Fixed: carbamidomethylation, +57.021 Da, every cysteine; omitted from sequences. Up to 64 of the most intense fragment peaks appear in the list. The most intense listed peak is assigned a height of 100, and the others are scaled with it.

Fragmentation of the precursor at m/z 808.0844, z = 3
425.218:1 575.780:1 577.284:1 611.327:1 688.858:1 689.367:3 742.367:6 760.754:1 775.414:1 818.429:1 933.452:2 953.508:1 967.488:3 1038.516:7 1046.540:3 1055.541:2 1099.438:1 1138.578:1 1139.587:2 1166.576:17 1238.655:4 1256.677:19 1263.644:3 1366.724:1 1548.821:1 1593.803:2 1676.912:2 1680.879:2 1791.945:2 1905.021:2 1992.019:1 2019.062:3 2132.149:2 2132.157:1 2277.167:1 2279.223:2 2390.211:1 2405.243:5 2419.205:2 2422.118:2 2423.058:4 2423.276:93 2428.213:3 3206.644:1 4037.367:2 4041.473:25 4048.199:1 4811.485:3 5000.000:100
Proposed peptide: VGRPSNMPQAQPIIDQLTEEAK (very high, 99%)
Modifications: none
Theoretical neutral mass: 2421.2322 Da
Precursor error: -0.3 ppm
Intensity explained: 21%
Cleavages seen: 11 of 21
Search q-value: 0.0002
Observed mass: 2421.231 Da
Annotated peaks: 577.284 y5 | 818.429 y7 | 933.452 y8 | 1046.540 y9 | 1256.677 y11 | 1680.879 y15 | 1055.541 y19++ | 611.327 b6 | 742.367 b7 | 967.488 b9 | 1038.516 b10 | 1166.576 b11 | 688.858 b13++ | 1138.578 b21++ | 1238.655 y11-H2O | 1366.724 y12-H2O | 425.218 internal-PQAQ

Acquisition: Sample species: Adineta vaga. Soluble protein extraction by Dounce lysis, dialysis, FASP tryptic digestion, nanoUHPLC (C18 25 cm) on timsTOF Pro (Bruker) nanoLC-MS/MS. Sample details: material: whole animal soluble protein extract. The proteins were cleaved with trypsin. Instrument used: timsTOF Pro.